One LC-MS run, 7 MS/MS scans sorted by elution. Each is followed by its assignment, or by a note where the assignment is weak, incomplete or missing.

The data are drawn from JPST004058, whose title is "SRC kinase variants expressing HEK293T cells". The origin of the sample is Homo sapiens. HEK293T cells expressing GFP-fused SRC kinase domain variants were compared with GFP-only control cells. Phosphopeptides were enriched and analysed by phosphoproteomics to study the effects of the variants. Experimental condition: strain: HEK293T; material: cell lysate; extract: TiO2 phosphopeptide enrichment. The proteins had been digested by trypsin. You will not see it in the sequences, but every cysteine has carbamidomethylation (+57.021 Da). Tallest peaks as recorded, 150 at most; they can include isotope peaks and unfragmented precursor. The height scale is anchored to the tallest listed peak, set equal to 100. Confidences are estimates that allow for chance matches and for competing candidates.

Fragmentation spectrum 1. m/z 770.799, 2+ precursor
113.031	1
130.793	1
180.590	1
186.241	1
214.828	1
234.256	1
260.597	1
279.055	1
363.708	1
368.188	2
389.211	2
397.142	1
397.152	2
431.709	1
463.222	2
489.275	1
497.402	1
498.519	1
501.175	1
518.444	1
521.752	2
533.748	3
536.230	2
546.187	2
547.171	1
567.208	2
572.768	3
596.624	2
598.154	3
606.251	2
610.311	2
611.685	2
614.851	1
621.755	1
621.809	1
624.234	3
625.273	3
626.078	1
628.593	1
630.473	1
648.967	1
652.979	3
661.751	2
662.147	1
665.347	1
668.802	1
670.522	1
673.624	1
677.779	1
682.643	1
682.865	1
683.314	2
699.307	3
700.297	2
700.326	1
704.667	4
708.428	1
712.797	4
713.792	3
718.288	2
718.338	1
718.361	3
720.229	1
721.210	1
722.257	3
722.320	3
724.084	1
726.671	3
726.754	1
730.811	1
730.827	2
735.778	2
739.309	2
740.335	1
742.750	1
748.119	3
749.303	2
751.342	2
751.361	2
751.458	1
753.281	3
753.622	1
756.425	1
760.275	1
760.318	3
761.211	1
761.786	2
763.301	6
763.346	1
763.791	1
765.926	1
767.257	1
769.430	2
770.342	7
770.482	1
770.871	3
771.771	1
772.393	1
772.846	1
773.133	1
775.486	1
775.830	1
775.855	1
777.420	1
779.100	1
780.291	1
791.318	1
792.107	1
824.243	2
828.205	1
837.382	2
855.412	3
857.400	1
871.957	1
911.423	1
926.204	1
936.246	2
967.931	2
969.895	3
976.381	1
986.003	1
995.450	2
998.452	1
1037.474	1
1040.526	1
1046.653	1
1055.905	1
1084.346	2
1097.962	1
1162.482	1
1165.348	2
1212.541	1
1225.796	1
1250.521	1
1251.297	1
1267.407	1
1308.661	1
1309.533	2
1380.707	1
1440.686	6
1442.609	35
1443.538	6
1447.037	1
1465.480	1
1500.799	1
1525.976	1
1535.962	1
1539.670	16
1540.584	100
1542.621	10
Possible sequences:
1) ACESAS[Phospho]HDNQSVR: 0.60
2) ACES[Phospho]ASHDNQSVR: 0.30
What each peak is for the leading candidate: y4 489.275 | y6 718.338 | y7 855.412 | y11 1309.533 | b11 1267.407 | y6-H2O 700.326 | y7-H2O 837.382 | y9-H3PO4 995.450 | y10-H2O 1162.482 | y12-NH3++ 726.754 | b5-H2O 501.175 | precursor-H2O++ 761.786 | precursor 1540.584

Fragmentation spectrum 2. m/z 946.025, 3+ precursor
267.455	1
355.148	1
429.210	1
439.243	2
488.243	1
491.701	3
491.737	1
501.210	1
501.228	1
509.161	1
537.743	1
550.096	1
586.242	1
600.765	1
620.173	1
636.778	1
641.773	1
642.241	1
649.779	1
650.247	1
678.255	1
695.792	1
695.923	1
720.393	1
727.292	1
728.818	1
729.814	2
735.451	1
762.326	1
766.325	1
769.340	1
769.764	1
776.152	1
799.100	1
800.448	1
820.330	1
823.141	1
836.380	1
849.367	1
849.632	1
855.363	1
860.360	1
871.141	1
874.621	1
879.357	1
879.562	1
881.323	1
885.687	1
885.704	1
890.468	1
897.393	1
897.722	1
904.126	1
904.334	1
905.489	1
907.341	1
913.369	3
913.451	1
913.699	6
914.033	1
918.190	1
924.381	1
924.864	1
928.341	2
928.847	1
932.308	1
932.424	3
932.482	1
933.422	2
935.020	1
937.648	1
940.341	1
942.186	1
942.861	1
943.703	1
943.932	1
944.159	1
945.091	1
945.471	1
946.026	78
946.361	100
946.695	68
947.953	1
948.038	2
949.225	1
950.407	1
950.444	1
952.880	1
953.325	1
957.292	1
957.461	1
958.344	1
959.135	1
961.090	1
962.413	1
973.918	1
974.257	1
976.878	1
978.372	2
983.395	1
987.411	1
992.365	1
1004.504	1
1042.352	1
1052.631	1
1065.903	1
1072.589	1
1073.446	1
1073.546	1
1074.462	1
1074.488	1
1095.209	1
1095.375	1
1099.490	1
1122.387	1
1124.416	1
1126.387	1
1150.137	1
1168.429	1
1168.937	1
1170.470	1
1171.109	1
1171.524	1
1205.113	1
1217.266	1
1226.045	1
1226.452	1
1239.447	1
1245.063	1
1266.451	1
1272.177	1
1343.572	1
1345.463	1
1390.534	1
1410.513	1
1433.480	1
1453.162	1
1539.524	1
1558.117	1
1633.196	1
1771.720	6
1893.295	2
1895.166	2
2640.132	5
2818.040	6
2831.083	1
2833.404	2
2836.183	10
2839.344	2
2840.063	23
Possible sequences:
1) NDRDQHTDSTQSANS[Phospho]S[Phospho]PDEDTEVK: 0.75
2) NDRDQHTDSTQS[Phospho]ANSS[Phospho]PDEDTEVK: 0.10
What each peak is for the leading candidate: y8 932.424 | y13++ 769.764 | y20++ 1168.429 | b4 501.210 | b6 766.325 | b8++ 491.701 | b10 1170.470 | b11++ 649.779 | b13++ 728.818 | b23++ 1345.463 | y9-H3PO4++ 501.228 | y12-H2O 1433.480 | y19-H2O++ 1095.375 | b7-H2O 849.367 | b15-H3PO4++ 820.330 | b17-H2O++ 992.365 | precursor-H3PO4+++ 913.369 | precursor-NH3+++ 940.341 | precursor+++ 946.026 | precursor-H3PO4+++ isotope 913.699 | precursor-H3PO4+++ 2nd isotope 914.033 | y8 isotope 933.422 | precursor+++ isotope 946.361 | precursor+++ 2nd isotope 946.695 | y20++ isotope 1168.937

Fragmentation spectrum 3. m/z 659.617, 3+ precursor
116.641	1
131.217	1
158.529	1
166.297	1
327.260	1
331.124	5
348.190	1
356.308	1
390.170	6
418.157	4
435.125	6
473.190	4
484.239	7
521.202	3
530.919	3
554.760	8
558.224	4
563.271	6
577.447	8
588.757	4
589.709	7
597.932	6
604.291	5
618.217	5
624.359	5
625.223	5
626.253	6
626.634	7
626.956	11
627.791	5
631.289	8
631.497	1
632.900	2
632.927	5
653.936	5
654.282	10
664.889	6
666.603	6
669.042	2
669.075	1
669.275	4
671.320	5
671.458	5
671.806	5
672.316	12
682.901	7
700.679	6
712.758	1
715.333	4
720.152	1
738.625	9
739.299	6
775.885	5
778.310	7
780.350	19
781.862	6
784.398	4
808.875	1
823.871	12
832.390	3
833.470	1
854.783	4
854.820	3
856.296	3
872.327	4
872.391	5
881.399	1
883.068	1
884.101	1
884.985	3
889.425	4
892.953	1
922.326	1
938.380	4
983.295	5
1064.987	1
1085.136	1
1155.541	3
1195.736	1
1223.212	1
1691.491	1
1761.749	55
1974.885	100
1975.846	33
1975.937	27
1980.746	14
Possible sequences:
1) SQDSMSSDTARTS[Phospho]PVTAR: 0.65
2) SQDSMSSDTARTSPVT[Phospho]AR: 0.10
3) SQDSMSSDTART[Phospho]SPVTAR: 0.10
What each peak is for the leading candidate: y8++ 484.239 | y11++ 627.791 | y12++ 671.320 | y14++ 780.350 | y15++ 823.871 | y16 1761.749 | b3 331.124 | b4 418.157 | y16-H3PO4++ 832.390 | b6-H2O 618.217 | precursor-H3PO4+++ 626.956 | precursor-NH3+++ 653.936

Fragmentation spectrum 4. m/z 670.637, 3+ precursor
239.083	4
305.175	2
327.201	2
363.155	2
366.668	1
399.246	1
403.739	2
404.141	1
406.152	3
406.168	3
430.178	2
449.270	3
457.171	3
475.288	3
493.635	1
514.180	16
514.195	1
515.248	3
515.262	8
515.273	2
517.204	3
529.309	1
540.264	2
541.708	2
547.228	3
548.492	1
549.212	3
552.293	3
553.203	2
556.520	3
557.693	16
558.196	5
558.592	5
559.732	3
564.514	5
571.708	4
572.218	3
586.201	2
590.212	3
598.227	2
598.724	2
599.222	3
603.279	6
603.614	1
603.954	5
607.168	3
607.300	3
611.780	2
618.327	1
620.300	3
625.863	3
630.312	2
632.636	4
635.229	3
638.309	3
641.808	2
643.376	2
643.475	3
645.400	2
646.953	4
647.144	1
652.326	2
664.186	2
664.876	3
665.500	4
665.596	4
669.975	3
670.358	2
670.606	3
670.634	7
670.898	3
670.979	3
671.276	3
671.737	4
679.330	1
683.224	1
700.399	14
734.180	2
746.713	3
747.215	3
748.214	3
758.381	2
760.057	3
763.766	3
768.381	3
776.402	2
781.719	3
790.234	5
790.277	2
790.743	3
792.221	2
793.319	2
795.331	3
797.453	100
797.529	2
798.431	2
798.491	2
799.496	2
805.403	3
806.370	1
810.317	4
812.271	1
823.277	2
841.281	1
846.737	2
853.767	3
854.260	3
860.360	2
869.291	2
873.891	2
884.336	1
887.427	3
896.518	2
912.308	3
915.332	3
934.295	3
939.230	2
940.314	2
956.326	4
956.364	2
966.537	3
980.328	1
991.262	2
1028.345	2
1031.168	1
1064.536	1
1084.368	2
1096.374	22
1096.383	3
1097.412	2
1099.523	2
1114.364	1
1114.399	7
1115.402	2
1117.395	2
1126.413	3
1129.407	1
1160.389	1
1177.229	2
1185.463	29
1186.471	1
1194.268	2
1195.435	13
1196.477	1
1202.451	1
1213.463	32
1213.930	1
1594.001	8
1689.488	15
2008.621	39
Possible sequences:
1) ASY[Phospho]GHSQTDSVPGPAVAASK: 0.85
Mods: phosphorylation on Y3; Bonds covered: 9 of 19; Order not fixed by the main ion series: A1-G4, H5-S6, Q7-T8, P14-A15, V16-K20
What each peak is: y5 475.288 | y7 643.376 | y8 700.399 | y9 797.453 | y10 896.518 | y16++ 776.402 | b6 683.224 | b8 912.308 | b9++ 514.180 | b10 1114.399 | b10++ 557.693 | b11 1213.463 | y6-NH3 529.309 | y11-NH3 966.537 | b10-H2O 1096.374 | b11-H2O 1195.435 | b11-H2O++ 598.227 | b11-NH3++ 598.724 | a8 884.336 | a11 1185.463 | precursor+++ 670.634 | b10++ isotope 558.196 | b11-NH3++ isotope 599.222 | b10 isotope 1115.402 | a11 isotope 1186.471

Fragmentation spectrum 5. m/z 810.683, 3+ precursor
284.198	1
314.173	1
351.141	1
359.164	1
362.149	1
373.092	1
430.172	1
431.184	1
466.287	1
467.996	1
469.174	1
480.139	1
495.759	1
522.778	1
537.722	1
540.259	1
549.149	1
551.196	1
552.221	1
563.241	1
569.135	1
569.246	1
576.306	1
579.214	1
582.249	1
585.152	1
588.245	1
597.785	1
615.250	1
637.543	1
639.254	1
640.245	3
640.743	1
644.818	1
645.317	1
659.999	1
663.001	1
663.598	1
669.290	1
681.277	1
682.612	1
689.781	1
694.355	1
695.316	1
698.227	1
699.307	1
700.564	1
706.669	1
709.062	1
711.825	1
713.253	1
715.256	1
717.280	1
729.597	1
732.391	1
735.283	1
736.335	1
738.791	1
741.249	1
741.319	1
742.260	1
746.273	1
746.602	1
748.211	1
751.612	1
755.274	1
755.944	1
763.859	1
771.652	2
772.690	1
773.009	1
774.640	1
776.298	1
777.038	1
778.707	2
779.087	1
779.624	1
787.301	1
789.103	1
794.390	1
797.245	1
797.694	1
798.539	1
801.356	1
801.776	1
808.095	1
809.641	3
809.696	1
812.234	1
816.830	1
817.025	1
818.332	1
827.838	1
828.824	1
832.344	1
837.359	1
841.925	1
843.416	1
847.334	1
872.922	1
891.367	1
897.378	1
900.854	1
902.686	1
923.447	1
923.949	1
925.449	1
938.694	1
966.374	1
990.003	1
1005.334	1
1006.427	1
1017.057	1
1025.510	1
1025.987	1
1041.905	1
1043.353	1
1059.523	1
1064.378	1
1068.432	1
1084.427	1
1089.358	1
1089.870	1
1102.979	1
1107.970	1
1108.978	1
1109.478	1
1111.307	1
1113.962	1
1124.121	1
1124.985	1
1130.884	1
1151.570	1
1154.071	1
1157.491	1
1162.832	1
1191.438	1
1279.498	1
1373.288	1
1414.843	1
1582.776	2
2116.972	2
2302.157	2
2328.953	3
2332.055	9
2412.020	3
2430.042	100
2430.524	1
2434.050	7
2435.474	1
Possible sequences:
1) S[Phospho]QSSDYTGHVHPGTYTNTLER: 0.20
2) SQS[Phospho]SDYTGHVHPGTYTNTLER: 0.20
3) SQSS[Phospho]DYTGHVHPGTYTNTLER: 0.15
What each peak is for the leading candidate: y10 1151.570 | y11++ 644.818 | y12++ 694.355 | y15++ 841.925 | y16++ 923.447 | b5 585.152 | b6 748.211 | b9 1043.353 | b11 1279.498 | b11++ 640.245 | b13++ 717.280 | y19-H2O 2116.972 | precursor 2430.042 | b11++ isotope 640.743 | y11++ isotope 645.317 | y16++ isotope 923.949

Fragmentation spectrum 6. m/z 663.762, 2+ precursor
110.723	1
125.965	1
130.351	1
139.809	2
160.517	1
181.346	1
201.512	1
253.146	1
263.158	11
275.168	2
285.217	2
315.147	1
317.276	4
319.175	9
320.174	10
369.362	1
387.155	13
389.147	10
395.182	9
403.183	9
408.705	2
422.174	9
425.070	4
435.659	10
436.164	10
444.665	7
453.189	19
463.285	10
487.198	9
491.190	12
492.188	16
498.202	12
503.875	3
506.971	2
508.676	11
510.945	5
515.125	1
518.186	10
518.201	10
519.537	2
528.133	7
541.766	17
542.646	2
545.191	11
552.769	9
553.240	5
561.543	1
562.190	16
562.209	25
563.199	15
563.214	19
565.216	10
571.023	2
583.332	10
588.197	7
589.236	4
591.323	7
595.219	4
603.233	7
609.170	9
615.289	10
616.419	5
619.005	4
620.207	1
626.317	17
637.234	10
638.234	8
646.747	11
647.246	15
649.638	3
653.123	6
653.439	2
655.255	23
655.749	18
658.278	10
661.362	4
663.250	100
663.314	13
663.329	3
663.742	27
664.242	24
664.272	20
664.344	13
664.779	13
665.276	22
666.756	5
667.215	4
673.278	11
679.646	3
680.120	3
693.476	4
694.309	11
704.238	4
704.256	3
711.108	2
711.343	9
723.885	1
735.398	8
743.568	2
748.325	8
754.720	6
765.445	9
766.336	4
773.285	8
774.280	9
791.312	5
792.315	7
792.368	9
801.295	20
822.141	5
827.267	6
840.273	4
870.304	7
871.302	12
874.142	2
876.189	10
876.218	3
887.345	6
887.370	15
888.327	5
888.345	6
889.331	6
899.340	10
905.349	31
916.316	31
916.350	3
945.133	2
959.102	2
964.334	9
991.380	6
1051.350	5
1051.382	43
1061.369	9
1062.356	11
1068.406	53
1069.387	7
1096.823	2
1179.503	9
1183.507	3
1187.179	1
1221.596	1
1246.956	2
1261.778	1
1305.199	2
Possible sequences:
1) [Gln->pyro-Glu]-QFYNQTY[Phospho]GSR: 0.99
Mods: cyclisation to pyroglutamate on the N-terminus and phosphorylation on Y7; Bonds covered: 5 of 9; Order not fixed by the main ion series: Q1-F2, Q5-T6, G8-R10
What each peak is: y3 319.175 | y4 562.209 | y6 791.312 | y7 905.349 | y7++ 453.189 | y8 1068.406 | b3 422.174 | y6-H2O 773.285 | y6-NH3 774.280 | y6-H2O++ 387.155 | y7-H2O 887.345 | y7-NH3 888.327 | y7-NH3++ 444.665 | y8-NH3 1051.382 | b4-H2O 518.201 | b5-NH3 647.246 | precursor-NH3++ 655.255 | internal FYNQ 553.240 | y4 isotope 563.214 | y7-H2O isotope 888.345

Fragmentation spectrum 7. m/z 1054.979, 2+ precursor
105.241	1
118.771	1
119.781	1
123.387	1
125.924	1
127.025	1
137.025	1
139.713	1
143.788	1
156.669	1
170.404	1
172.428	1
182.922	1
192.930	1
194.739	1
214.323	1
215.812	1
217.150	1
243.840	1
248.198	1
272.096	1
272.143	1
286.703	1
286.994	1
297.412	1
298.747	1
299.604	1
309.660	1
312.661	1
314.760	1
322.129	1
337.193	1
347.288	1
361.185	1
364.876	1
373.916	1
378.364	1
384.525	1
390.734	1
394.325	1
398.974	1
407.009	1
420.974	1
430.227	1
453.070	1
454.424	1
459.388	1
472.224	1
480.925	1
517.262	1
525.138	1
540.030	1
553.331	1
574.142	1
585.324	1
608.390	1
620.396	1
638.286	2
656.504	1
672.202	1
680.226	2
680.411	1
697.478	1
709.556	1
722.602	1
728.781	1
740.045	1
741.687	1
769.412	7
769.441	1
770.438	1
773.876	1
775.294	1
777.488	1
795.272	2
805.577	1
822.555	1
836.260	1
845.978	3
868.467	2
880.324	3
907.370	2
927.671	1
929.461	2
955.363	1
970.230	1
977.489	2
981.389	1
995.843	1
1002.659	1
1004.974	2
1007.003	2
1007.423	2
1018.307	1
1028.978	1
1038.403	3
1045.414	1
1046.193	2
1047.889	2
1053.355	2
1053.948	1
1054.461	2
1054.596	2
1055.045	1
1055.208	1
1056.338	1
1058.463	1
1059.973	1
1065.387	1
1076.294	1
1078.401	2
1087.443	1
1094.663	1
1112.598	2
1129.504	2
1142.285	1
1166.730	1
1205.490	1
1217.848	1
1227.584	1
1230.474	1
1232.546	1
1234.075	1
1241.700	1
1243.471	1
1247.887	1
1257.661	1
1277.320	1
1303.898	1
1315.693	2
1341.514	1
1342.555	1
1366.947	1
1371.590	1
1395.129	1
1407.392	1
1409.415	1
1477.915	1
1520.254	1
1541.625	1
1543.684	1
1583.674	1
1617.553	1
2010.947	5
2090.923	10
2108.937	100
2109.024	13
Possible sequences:
1) GPKS[Phospho]DDDGFEIVPIEDPAK: 0.90
Mods: phosphorylation on S4; Bonds covered: 5 of 18; Order not fixed by the main ion series: G1-D6, D7-G8, F9-I11, P13-E15, D16-K19
What each peak is: y4 430.227 | y7 769.412 | y8 868.467 | y11 1257.661 | b6 680.226 | y18-H3PO4++ 977.489 | precursor 2108.937